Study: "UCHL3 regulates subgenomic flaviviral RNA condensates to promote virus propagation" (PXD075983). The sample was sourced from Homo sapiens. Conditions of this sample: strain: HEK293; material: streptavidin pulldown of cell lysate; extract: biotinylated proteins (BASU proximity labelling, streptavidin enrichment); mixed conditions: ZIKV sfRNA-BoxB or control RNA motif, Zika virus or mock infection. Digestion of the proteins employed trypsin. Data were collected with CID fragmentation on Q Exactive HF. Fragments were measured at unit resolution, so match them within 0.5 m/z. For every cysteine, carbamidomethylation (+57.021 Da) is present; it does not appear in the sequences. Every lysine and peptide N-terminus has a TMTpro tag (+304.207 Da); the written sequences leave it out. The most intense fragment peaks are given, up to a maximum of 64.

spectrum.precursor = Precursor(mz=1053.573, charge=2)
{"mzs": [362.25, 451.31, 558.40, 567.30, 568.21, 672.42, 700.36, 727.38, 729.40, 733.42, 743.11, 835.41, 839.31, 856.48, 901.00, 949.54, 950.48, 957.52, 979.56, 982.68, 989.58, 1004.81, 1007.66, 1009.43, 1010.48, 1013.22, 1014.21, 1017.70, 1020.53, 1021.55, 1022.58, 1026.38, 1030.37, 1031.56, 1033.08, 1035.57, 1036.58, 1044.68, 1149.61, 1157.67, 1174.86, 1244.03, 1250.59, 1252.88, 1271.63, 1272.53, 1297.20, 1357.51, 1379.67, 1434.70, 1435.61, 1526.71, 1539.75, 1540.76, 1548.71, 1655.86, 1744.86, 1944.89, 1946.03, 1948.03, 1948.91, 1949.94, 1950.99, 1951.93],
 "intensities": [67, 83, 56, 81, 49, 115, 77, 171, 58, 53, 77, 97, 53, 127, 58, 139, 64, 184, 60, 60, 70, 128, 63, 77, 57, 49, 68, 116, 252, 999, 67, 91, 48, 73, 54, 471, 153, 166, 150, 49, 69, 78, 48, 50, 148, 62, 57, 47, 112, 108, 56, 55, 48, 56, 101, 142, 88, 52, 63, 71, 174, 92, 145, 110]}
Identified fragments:
- y1 +K, 451.31
- y3 +FE, 727.38
- y4 +E, 856.48
- y5 +T, 957.52
- y7 +VT, 1157.67
- y8 +N, 1271.63
- y9 +Y, 1434.70
- y10 +N, 1548.71
- y12 +PV, 1744.86
- b1 +G, 362.25
- b3 +PV, 558.40
- b4 +N, 672.42
- b5 +Y, 835.41
- b6 +N, 949.54
- b8 +VT, 1149.61
- b9 +T, 1250.59
- b10 +E, 1379.67
- b11 +F, 1526.71
- b12 +E, 1655.86
- y4-17, 839.31
- b7-17, 1031.56
- a7, 1020.53
- precursor-18^2, 1044.68
- b6 isotope, 950.48
- y8 isotope, 1272.53
- y9 isotope, 1435.61
Putative peptide: GPVNYNVTTEFEK
Probability correct: 99%
PTMs: only the fixed ones | Elemental formula: C83[13C]14H150N18[15N]4O29 | Backbone bonds with an ion: 10 of 12 | Taxon: Homo sapiens | Observed mass: 2105.131 Da | Order not fixed by the main ion series: P2-V3, V7-T8